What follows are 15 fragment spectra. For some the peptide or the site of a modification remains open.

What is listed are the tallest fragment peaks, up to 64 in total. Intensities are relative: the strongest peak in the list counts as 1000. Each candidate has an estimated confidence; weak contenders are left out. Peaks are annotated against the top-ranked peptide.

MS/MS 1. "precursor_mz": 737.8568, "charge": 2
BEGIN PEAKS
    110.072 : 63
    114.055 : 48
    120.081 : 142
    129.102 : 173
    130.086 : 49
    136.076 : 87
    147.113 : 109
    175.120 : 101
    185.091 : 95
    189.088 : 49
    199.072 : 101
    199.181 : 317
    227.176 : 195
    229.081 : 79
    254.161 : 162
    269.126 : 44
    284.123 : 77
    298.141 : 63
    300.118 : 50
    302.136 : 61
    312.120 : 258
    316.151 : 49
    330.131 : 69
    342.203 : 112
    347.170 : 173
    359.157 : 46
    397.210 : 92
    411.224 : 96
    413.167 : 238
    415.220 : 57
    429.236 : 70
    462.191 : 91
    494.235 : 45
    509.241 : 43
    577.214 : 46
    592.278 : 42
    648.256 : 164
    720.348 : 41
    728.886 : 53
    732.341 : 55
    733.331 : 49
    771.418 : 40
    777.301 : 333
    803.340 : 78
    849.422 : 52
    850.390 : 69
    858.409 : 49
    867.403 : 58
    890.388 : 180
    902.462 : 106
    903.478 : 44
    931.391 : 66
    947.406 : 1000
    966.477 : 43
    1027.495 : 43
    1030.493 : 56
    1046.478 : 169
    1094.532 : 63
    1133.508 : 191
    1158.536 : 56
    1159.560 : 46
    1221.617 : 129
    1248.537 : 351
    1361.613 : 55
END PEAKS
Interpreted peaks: y(1) (175.120), y(2) (347.170), y(3) (462.191), y(5) (648.256), y(6) (777.301), y(7) (890.388), y(8) (947.406), y(9) (1046.478), y(10) (1133.508), y(11) (1248.537), y(12) (1361.613), b(2) (227.176), b(3) (342.203), b(4) (429.236), b(4)-H2O (411.224), a(2) (199.181), internal DSV-H2O (284.123), internal LDS-H2O (298.141), internal DSV (302.136), internal LDS (316.151), internal DSVG (359.157), internal LDSV (415.220)
Interpretation: ILDSVGIEADDD[Carbamidomethyl]R
Match probability: 75%

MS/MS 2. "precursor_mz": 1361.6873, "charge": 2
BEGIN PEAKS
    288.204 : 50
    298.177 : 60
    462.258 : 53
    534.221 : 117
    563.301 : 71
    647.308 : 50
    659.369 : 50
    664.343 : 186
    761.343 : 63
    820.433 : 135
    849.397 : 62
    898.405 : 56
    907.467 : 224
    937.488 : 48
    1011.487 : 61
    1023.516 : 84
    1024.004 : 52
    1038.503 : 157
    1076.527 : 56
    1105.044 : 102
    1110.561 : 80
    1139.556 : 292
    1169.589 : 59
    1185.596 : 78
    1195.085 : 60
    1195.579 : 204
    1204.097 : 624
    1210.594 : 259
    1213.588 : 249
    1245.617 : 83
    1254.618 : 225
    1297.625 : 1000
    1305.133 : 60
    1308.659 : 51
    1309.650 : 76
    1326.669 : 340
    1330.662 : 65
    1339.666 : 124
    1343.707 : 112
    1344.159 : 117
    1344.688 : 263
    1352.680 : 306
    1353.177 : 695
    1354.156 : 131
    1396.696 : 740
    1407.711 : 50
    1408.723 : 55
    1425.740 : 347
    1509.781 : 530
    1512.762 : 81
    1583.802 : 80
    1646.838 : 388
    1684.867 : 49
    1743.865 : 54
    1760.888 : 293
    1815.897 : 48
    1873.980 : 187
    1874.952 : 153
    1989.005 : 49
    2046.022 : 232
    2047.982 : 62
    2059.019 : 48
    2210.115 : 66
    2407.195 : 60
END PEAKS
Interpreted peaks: y(2) (288.204), y(3) (462.258), y(4) (563.301), y(5) (664.343), y(7) (820.433), y(8) (907.467), y(9) (1038.503), y(10) (1139.556), y(11) (1210.594), y(12) (1297.625), y(13) (1396.696), y(14) (1509.781), y(15) (1646.838), y(16) (1760.888), y(17) (1873.980), y(17)++ (937.488), y(18) (1989.005), y(19) (2046.022), y(19)++ (1023.516), y(20)++ (1105.044), y(22) (2407.195), y(22)++ (1204.097), y(23)++ (1254.618), y(24)++ (1305.133), b(8) (849.397), b(10) (1076.527), b(11) (1213.588), b(12) (1326.669), b(13) (1425.740), b(14) (1512.762), b(15) (1583.802), b(16) (1684.867), b(17) (1815.897), b(20) (2059.019), y(5)-NH3 (647.308), y(16)-NH3 (1743.865), y(22)-H2O++ (1195.085), y(23)-H2O++ (1245.617), b(3)-H2O (298.177), b(11)-H2O (1195.579), b(12)-H2O (1308.659), b(12)-NH3 (1309.650), b(13)-H2O (1407.711), b(13)-NH3 (1408.723), a(11) (1185.596), precursor-H2O++ (1352.680), precursor-NH3++ (1353.177), internal PTYGD (534.221)
Interpretation: LTTPTYGDLNHLVSATMSGVTTC[Propionamide]LR
Match probability: 90%

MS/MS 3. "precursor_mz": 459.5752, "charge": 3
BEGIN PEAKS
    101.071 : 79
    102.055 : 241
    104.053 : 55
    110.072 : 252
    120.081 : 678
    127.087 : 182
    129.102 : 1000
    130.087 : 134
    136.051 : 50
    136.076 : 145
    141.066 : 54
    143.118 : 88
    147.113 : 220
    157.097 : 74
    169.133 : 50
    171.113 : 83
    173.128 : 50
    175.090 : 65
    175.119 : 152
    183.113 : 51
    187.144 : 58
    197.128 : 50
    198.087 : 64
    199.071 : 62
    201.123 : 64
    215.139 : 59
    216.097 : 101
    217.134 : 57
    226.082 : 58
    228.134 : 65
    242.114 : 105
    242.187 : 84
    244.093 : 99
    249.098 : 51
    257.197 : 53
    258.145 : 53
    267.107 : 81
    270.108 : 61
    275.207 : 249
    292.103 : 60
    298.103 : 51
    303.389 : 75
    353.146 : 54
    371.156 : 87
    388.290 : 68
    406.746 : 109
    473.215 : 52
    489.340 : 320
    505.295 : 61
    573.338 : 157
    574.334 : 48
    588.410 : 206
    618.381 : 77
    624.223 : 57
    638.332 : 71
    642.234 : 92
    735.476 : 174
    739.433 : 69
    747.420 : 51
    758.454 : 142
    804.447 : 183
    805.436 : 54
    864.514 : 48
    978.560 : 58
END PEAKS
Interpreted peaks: y(1) (147.113), y(2) (275.207), y(3) (388.290), y(4) (489.340), y(5) (588.410), y(6) (735.476), y(7) (864.514), y(8) (978.560), y(11)++ (638.332), b(2) (199.071), b(3) (270.108), b(6) (642.234), y(1)-H2O (129.102), y(1)-NH3 (130.087), y(2)-H2O (257.197), b(6)-H2O (624.223), a(3) (242.114), internal N[Ammonia-loss]AE (298.103), imm(E) (102.055), imm(F) (120.081)
Interpretation: TN[Ammonia-loss]AENEFVTIKK
Match probability: 35%
Other possibilities: TNAEN[Ammonia-loss]EFVTIKK (confidence 20%)

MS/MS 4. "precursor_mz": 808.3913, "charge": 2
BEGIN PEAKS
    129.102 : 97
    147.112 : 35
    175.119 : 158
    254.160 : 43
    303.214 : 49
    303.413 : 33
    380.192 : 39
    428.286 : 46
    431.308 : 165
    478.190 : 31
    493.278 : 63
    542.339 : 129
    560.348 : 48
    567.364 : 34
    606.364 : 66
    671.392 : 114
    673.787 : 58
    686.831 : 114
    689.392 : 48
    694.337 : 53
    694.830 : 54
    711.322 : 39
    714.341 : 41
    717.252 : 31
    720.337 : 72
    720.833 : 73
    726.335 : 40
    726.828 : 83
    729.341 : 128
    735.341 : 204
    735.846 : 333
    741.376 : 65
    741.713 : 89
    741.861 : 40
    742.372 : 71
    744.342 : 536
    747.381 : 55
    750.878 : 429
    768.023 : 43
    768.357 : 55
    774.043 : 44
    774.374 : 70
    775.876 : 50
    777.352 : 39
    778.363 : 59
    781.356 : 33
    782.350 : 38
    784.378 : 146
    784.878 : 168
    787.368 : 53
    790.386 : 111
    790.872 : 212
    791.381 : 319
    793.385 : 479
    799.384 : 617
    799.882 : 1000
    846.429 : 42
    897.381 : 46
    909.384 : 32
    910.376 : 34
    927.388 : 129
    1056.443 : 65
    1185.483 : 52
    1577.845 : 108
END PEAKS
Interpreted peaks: no assignments
Interpretation: no peptide assigned

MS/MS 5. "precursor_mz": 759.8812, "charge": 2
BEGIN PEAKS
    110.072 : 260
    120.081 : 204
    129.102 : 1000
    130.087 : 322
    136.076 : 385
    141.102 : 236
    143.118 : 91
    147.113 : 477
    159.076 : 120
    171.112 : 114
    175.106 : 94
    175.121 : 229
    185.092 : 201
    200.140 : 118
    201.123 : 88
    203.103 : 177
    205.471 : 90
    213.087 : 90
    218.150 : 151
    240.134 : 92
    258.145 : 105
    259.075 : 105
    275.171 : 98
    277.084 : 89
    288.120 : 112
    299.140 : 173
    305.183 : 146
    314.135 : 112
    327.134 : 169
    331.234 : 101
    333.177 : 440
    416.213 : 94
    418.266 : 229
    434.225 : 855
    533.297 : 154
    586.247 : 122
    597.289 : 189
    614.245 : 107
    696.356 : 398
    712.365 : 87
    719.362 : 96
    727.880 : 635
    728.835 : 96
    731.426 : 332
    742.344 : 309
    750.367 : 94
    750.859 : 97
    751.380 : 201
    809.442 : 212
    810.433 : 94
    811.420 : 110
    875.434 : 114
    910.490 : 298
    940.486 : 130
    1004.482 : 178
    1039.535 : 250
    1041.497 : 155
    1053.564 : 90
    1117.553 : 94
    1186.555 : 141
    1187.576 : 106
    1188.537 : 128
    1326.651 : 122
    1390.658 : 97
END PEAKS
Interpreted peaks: y(1) (147.113), y(2) (218.150), y(3) (331.234), y(6) (712.365), y(7) (875.434), y(8) (1004.482), y(9) (1117.553), y(11) (1390.658), b(8) (1041.497), b(9) (1188.537), y(1)-H2O (129.102), y(1)-NH3 (130.087), y(2)-H2O (200.140), y(2)-NH3 (201.123), y(9)-CH4SO (1053.564), y(11)-CH4SO (1326.651), b(9)-NH3++ (586.247), precursor-CH4SO++ (727.880), precursor-H2O++ (750.859), precursor-NH3++ (751.380), imm(Y) (136.076)
Interpretation: KSE[Carbamidomethyl]IEYYAM[Oxidation]LAK
Match probability: 70%

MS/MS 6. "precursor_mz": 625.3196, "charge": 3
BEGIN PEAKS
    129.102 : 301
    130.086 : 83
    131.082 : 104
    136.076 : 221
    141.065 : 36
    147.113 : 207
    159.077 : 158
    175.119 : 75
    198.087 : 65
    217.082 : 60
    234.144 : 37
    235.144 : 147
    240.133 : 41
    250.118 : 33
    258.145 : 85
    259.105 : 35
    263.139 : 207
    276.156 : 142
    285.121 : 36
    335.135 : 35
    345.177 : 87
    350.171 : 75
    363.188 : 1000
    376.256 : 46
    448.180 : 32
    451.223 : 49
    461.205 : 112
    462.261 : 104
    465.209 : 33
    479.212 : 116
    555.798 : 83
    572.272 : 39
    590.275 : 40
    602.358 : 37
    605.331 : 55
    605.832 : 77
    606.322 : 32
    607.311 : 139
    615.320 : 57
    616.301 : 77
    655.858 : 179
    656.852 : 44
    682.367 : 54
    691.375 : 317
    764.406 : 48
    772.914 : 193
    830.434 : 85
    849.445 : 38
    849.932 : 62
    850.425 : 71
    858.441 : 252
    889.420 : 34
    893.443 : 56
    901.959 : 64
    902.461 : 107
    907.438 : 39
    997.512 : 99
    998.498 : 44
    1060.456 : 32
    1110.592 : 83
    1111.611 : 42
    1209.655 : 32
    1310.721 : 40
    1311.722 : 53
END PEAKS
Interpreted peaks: y(1) (147.113), y(3) (376.256), y(5) (602.358), y(8) (997.512), y(9) (1110.592), y(9)++ (555.798), y(10) (1209.655), y(10)++ (605.331), y(11) (1310.721), y(11)++ (655.858), y(12)++ (691.375), y(13)++ (772.914), y(15)++ (858.441), y(16)++ (901.959), b(2) (159.077), y(1)-H2O (129.102), y(1)-NH3 (130.086), y(7)-NH3 (893.443), y(12)-H2O++ (682.367), y(13)-NH3++ (764.406), y(15)-H2O++ (849.445), y(15)-NH3++ (849.932), b(2)-H2O (141.065), b(3)-H2O (198.087), a(2) (131.082), internal SGN (259.105), internal GNY (335.135), imm(Y) (136.076), y(10)++ isotope (605.832), y(16)++ isotope (902.461), y(11) isotope (1311.722)
Interpretation: ASGNYATVISH[Carbamidomethyl]NPETKK
Match probability: 70%

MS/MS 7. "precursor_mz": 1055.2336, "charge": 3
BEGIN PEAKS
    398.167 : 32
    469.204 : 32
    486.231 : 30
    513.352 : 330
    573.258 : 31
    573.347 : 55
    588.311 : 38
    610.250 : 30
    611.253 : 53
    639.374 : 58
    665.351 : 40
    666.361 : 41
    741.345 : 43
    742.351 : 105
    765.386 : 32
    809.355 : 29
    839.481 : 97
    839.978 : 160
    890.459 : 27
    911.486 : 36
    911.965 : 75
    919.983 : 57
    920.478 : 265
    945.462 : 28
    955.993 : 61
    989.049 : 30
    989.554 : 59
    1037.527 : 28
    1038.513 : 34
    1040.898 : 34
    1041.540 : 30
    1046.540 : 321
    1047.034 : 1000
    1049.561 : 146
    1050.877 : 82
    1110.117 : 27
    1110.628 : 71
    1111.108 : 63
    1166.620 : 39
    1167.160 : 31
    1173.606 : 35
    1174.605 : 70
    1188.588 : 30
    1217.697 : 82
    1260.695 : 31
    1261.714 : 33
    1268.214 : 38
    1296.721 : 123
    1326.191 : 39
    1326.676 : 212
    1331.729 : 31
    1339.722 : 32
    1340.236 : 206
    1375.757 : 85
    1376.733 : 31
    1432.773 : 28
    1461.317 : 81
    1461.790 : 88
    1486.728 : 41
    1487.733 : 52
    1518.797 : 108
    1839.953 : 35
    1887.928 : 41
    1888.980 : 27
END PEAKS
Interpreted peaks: y(4) (513.352), y(11)++ (639.374), y(14)++ (839.481), y(17)++ (989.049), y(19)++ (1110.117), y(24)++ (1339.722), b(5) (486.231), b(6) (573.258), b(10) (945.462), b(15) (1486.728), b(25)++ (1326.191), y(11)-NH3 (1260.695), b(4)-NH3 (398.167), b(5)-NH3 (469.204), b(11)-NH3 (1041.540), precursor-NH3+++ (1049.561), y(14)++ isotope (839.978), y(17)++ isotope (989.554), y(19)++ isotope (1110.628), b(15) isotope (1487.733)
Interpretation: KDGNASGTTLLEALDC[Propionamide]ILPPTRPTDKPLR
Match probability: 40%

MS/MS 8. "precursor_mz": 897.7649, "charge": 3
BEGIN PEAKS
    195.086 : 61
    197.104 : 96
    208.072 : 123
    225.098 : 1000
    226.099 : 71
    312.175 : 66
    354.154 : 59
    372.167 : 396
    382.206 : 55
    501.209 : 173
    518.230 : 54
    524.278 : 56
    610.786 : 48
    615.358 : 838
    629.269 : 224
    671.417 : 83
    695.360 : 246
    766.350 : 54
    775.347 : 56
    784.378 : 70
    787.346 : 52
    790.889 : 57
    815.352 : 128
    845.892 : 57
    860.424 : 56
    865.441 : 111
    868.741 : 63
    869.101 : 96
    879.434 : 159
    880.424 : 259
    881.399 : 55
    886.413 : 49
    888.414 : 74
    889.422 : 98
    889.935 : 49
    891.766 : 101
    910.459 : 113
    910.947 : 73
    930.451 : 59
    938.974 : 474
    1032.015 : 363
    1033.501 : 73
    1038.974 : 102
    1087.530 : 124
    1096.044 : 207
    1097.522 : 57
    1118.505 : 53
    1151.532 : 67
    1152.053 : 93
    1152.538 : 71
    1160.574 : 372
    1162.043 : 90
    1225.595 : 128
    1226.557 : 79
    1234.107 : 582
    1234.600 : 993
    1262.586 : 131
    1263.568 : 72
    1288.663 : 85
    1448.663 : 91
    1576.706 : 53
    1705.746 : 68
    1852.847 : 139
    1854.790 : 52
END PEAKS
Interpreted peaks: y(5) (615.358), y(11)++ (695.360), y(15)++ (910.459), y(16)++ (938.974), y(17)++ (1032.015), y(18)++ (1096.044), y(19)++ (1160.574), y(20)++ (1234.107), b(2) (225.098), b(3) (372.167), b(4) (501.209), b(5) (629.269), b(6) (815.352), b(17)++ (1038.974), y(18)-NH3++ (1087.530), y(19)-NH3++ (1152.053), y(20)-NH3++ (1225.595), b(3)-H2O (354.154), a(2) (197.104), precursor-H2O+++ (891.766), y(20)++ isotope (1234.600)
Interpretation: SHFEQWGTLTDC[Carbamidomethyl]VVMR[Methyl]DPNTKR
Match probability: 20%
Other possibilities: SHFEQWGTLTDC[Carbamidomethyl]VVMRD[Methyl]PNTKR (confidence 15%)

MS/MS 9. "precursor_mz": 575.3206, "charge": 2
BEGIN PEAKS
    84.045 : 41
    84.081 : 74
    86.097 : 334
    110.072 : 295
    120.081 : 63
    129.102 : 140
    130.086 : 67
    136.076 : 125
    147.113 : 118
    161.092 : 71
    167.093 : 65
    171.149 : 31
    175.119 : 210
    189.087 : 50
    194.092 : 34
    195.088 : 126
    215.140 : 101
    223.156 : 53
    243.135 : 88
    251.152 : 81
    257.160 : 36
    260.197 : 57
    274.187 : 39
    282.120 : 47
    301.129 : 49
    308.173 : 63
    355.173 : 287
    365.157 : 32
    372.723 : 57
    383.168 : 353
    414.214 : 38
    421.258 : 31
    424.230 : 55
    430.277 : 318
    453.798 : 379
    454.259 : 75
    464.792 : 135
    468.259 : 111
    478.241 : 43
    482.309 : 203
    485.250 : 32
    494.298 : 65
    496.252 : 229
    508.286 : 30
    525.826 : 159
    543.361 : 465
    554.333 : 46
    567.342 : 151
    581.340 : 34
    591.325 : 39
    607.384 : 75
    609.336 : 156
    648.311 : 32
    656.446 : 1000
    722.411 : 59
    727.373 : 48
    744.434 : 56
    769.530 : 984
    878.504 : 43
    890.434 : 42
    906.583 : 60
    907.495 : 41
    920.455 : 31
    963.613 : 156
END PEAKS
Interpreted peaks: y(1) (147.113), y(2) (260.197), y(4) (494.298), y(5) (607.384), y(6) (744.434), y(6)++ (372.723), y(7) (907.495), y(7)++ (454.259), b(2) (243.135), b(6) (727.373), b(7) (890.434), y(1)-H2O (129.102), y(1)-NH3 (130.086), a(2) (215.140), imm(E-H2O) (84.045), imm(K-NH3) (84.081), imm(L/I) (86.097), imm(H) (110.072), imm(Y) (136.076)
Interpretation: LEYHIAYLK
Match probability: 95%

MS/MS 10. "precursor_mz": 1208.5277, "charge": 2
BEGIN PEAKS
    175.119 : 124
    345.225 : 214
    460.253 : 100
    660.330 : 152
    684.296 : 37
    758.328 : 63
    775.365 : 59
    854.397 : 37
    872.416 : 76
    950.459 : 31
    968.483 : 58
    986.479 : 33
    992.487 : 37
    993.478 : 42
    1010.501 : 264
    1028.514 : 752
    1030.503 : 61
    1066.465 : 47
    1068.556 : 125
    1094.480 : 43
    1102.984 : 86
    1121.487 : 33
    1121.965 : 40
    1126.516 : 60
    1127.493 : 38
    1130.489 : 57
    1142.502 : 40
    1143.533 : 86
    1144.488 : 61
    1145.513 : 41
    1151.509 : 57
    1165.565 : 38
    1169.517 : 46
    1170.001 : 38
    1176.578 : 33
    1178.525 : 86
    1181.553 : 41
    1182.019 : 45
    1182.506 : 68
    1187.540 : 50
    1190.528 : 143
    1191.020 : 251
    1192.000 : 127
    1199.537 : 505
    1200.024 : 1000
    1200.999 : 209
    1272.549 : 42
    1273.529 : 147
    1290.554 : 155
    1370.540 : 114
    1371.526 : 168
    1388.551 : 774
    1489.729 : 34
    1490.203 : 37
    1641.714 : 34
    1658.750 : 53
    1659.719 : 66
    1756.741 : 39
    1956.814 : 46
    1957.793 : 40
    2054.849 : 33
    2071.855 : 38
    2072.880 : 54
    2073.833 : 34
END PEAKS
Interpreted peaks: y(1) (175.119), y(3) (345.225), y(4) (460.253), y(6) (660.330), y(7) (775.365), y(9) (1028.514), y(10) (1143.533), y(19)++ (1102.984), y(20)++ (1151.509), b(10) (1144.488), b(11) (1273.529), b(12) (1388.551), b(14) (1641.714), b(15) (1756.741), b(17) (1956.814), b(18) (2071.855), b(20)++ (1121.487), y(7)-NH3 (758.328), y(9)-H2O (1010.501), y(10)-NH3 (1126.516), y(19)-NH3++ (1094.480), y(20)-H2O++ (1142.502), b(12)-H2O (1370.540), b(12)-NH3 (1371.526), b(18)-NH3 (2054.849), precursor-H2O++ (1199.537), precursor-NH3++ (1200.024), internal PRDAED (684.296)
Interpretation: NPPGFAFVEFEDPRDAEDAVR, carrying a calcium ion in place of two protons (+37.947 Da) at an undetermined site
Match probability: 90%

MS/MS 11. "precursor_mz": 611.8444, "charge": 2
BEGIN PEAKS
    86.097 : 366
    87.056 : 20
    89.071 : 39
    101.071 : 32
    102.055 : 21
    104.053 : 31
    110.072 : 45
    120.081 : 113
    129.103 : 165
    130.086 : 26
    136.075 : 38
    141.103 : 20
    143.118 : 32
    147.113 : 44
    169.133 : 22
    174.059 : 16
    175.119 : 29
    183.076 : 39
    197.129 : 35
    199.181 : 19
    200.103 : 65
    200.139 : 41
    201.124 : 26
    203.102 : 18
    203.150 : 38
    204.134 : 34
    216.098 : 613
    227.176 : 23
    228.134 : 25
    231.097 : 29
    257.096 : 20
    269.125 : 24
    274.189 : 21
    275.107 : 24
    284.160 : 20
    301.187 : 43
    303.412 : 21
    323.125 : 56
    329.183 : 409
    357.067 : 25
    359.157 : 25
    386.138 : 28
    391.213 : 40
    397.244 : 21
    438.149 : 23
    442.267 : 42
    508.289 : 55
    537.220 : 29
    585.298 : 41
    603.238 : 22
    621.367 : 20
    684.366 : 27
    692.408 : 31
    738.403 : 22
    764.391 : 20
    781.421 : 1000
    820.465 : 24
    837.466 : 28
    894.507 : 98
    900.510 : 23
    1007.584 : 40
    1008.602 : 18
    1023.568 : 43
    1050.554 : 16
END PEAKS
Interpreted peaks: y(1) (175.119), y(5) (585.298), y(6) (684.366), y(7) (781.421), y(7)++ (391.213), y(8) (894.507), y(9) (1007.584), b(2) (216.098), b(3) (329.183), b(4) (442.267), y(7)-NH3 (764.391), b(6)-NH3 (621.367), a(3) (301.187), internal PV-CO (169.133), internal PV (197.129), internal II-CO (199.181), internal NI-CO (200.139), internal II (227.176), internal NI (228.134), imm(L/I) (86.097), imm(N) (87.056), imm(E) (102.055)
Interpretation: TNIIPVIED[Dehydrated]AR
Match probability: 65%
Other possibilities: TNIIPVLED[Dehydrated]AR (confidence 15%); TNIIPVLE[Dehydrated]DAR (confidence 5%)

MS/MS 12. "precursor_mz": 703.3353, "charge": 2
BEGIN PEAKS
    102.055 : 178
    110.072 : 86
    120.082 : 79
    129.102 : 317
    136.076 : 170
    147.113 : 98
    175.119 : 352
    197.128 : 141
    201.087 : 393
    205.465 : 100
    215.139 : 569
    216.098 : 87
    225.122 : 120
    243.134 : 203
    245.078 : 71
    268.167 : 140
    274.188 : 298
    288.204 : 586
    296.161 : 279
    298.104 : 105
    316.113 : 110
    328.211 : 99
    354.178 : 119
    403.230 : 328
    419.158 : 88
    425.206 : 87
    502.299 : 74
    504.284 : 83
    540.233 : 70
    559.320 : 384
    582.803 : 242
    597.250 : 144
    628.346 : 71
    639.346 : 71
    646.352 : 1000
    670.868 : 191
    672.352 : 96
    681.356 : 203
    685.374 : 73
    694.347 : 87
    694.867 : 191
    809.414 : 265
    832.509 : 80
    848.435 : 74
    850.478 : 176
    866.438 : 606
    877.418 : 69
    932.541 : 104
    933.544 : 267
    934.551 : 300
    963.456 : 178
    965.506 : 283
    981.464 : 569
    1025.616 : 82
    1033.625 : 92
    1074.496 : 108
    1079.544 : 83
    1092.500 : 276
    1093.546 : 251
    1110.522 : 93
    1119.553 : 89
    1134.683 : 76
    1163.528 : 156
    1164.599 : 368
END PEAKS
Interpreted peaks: y(1) (175.119), y(2) (274.188), y(3) (403.230), y(4) (502.299), y(5) (559.320), y(6) (646.352), y(7) (809.414), y(8) (866.438), y(9) (981.464), y(10) (1092.500), y(11) (1163.528), b(2) (243.134), b(4) (425.206), b(5) (540.233), b(6) (597.250), y(6)-H2O (628.346), y(8)-H2O (848.435), y(9)-H2O (963.456), y(10)-H2O (1074.496), b(2)-H2O (225.122), b(3)-H2O (296.161), a(1) (102.055), a(2) (215.139), internal AE[Dehydrated]D (298.104), imm(Y) (136.076)
Interpretation: ELAE[Dehydrated]DGYSGVEVR
Match probability: 65%
Other possibilities: ELAED[Dehydrated]GYSGVEVR (confidence 20%)

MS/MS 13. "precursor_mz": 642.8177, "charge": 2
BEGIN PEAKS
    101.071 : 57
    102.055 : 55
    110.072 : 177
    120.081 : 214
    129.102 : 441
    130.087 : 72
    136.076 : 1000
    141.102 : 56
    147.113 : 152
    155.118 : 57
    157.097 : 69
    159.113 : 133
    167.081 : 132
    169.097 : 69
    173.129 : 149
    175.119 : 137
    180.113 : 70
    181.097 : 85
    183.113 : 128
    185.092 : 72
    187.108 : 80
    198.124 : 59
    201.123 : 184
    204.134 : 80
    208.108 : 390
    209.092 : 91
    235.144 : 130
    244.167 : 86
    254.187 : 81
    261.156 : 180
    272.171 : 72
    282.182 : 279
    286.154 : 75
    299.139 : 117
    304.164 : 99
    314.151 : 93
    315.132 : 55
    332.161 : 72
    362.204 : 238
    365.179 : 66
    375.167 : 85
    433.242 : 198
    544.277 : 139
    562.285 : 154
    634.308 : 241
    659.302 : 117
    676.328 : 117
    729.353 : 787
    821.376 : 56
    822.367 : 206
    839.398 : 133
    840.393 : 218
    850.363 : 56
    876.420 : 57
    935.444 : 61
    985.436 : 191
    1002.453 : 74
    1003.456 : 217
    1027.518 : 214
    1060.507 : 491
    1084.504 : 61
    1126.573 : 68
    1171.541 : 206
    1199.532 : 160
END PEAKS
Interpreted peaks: no assignments
Interpretation: not identified

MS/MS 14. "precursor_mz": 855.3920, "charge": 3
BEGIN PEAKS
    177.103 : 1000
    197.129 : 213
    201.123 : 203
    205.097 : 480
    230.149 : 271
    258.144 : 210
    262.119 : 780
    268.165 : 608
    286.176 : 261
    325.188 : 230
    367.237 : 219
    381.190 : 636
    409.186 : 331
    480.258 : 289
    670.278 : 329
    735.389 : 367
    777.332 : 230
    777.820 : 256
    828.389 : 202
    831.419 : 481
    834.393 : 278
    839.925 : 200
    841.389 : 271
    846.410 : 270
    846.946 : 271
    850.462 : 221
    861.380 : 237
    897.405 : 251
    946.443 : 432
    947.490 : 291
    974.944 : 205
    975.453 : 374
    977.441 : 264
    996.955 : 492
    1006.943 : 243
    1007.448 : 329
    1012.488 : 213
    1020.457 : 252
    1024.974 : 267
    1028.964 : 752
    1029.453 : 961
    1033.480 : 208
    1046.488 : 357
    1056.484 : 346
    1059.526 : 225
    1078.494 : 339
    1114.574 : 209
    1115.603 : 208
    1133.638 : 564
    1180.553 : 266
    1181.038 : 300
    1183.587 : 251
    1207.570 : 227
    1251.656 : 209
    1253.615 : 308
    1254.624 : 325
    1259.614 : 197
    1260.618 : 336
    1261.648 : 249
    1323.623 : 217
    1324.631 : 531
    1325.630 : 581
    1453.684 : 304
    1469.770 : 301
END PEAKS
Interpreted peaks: y(15)++ (861.380), y(18)++ (1028.964), y(19)++ (1078.494), y(21)++ (1180.553), b(2) (205.097), b(3) (262.119), b(4) (409.186), y(18)-CH4SO++ (996.955), y(18)-NH3++ (1020.457), y(19)-CH4SO++ (1046.488), a(2) (177.103)
Interpretation: GFGFVTYATVEEVDAAM[Oxidation]NARPHK plus a calcium ion in place of two protons (+37.947 Da), site not determined
Match probability: 40%

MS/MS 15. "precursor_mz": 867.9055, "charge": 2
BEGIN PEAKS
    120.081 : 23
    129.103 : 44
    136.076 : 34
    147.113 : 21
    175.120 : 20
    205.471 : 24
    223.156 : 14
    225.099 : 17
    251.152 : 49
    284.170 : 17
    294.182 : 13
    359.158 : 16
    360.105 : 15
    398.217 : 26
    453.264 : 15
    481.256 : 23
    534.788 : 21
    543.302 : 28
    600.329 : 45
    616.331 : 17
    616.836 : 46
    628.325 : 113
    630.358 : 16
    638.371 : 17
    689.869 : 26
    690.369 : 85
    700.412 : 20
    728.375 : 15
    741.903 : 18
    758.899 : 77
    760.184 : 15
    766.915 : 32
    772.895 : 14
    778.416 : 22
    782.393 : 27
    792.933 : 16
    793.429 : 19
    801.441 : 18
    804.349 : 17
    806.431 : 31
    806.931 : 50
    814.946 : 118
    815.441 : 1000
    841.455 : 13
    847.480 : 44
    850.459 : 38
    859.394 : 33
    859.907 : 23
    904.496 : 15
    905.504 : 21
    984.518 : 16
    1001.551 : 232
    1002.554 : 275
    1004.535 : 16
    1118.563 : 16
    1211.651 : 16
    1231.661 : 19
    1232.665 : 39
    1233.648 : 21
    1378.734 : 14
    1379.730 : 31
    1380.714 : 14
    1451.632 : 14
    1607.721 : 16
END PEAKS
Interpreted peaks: y(1) (147.113), y(2) (284.170), y(6) (728.375), y(7) (841.455), y(8) (1004.535), y(9) (1118.563), b(3) (359.158), b(12) (1451.632), y(1)-H2O (129.103), precursor-NH3++ (859.394), imm(F) (120.081), imm(Y) (136.076)
Interpretation: KDDEENYLD[Dehydrated]LFSHK
Match probability: 30%
Other possibilities: KDDEENYLDLFS[Dehydrated]HK (confidence 10%)

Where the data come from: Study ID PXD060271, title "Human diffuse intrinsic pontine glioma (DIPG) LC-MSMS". Species of origin: Homo sapiens. Conditions of this sample: material: cells; extract: anti-Flag immunoprecipitation. Protease for the digest: trypsin. Measured on Q Exactive HF (HCD).